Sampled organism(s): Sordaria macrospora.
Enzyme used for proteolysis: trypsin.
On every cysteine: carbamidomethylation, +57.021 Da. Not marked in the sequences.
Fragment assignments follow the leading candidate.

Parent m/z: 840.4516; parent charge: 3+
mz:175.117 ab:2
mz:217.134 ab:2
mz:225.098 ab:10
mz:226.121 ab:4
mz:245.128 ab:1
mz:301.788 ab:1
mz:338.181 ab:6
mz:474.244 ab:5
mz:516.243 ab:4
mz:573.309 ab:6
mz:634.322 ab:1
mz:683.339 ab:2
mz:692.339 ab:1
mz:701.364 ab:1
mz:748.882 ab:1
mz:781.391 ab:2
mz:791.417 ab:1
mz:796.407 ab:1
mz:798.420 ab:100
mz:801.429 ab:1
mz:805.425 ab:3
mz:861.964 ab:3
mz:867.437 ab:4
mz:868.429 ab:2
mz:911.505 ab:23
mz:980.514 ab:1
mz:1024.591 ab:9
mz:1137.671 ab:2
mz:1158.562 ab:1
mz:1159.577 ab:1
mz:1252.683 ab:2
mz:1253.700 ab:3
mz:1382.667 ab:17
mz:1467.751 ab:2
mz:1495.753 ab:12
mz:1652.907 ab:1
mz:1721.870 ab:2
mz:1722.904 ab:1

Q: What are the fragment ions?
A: 175.117 = y(1) +R | 474.244 = y(5) | 573.309 = y(6) +V | 701.364 = y(7) +Q | 798.420 = y(8) +P | 911.505 = y(9) +L | 1024.591 = y(10) +L | 1137.671 = y(11) +L | 1252.683 = y(12) +D | 1652.907 = y(16) | 225.098 = b(2) +SH | 338.181 = b(3) +L | 867.437 = b(8) | 634.322 = b(12)^2+ | 1382.667 = b(13) +D | 1495.753 = b(14) +L | 781.391 = y(8)-NH3 | 1467.751 = a(14) | 217.134 = internal PF-CO | 245.128 = internal PF | 516.243 = internal PFGVD

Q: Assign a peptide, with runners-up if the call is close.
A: {"SHLTDKNAPFGVDLLLPQVGGNAR": "99%"}

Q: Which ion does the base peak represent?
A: mz=798.420; ion=y(8); description=the last 8 residues (PQVGGNAR), charge 1+

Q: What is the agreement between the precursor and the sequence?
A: From the calculated m/z, 840.4503, an error of +1.5 ppm follows.